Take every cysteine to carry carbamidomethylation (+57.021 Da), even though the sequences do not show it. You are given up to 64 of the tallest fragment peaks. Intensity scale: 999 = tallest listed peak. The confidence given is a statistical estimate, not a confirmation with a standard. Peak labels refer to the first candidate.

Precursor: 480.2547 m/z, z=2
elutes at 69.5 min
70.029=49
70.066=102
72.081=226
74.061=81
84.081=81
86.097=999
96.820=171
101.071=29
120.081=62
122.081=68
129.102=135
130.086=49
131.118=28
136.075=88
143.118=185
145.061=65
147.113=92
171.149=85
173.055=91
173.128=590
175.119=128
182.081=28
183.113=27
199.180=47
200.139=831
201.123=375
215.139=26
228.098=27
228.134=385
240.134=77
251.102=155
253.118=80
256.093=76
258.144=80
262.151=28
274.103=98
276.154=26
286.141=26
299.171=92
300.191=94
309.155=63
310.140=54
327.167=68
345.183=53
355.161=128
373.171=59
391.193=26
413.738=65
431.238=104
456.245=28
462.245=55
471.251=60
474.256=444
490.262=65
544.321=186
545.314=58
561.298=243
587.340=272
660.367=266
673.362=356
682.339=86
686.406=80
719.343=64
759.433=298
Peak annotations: y1 at 147.113 | y2 at 276.154 | y4 at 474.256 | y5 at 587.340 | y6 at 686.406 | b2 at 173.055 | b3 at 274.103 | b4 at 373.171 | y1-H2O at 129.102 | y1-NH3 at 130.086 | y2-H2O at 258.144 | y4-H2O at 456.245 | y8-H2O++ at 413.738 | b3-H2O at 256.093 | b4-H2O at 355.161 | a2 at 145.061 | precursor-H2O++ at 471.251 | imm(P) at 70.066 | imm(V) at 72.081 | imm(T) at 74.061 | imm(K-NH3) at 84.081 | imm(L/I) at 86.097
What it could be:
- N[+0.9840]GTVIPTEK [99%]
Molecular formula: C41H70N10O16
Precursor mass error: -2.4 ppm
Share of listed intensity explained: 36%
Cleavages seen: 6 of 8
Order not shown by the fragments: N1-G2, P6-T7

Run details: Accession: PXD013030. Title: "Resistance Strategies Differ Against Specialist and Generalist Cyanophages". For digestion, trypsin was used. Mass spectrometer: Q Exactive. Fragmentation method: HCD.